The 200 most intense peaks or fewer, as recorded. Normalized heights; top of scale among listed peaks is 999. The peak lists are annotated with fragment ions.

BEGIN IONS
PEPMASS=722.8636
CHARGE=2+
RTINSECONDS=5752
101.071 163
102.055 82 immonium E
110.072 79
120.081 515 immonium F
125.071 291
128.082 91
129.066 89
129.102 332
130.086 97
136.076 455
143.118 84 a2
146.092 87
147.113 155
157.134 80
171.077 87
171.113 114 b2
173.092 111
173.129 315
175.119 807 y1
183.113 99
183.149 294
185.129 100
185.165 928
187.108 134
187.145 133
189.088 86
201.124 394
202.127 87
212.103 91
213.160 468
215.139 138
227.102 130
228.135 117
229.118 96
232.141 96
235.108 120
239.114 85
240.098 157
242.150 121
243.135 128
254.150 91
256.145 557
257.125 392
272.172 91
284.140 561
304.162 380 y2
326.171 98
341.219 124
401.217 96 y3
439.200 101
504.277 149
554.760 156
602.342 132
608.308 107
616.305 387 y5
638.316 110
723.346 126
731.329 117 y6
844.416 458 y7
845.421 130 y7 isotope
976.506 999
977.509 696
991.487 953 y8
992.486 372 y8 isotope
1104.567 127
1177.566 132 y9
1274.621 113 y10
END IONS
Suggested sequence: VAPWFIDNTPER
Estimated confidence: almost certain, 99%
Other contenders: nothing close
Modifications: none; Molecular formula: C67H97N17O19; Monoisotopic mass: 1443.7147 Da; Explained intensity: 30%; Cleavages seen: 9 of 11; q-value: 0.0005

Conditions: Proteins were cut into peptides with trypsin. The instrument used was Q Exactive HF.